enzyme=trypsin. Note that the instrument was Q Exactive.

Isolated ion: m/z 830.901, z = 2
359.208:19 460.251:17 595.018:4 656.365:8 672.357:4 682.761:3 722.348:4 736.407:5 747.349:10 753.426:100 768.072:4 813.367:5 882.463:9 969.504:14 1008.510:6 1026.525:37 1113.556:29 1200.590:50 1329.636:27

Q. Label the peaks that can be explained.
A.
359.208,y3+
460.251,y4+
656.365,y6+
753.426,y7+
882.463,y8+
969.504,y9+
1026.525,y10+
1113.556,y11+
1200.590,y12+
1329.636,y13+
736.407,y7-NH3+
1008.510,y10-H2O+

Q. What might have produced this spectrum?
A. SLMESSGSEPPVTPSR - 0.99

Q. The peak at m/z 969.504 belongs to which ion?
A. The peak at m/z 969.504 belongs to y9+, i.e. the last 9 residues (SEPPVTPSR), charge 1+.

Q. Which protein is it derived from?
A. Protein LIGHT-DEPENDENT SHORT HYPOCOTYLS 10 (LSH10, Q9S7R3), residues 10 to 25.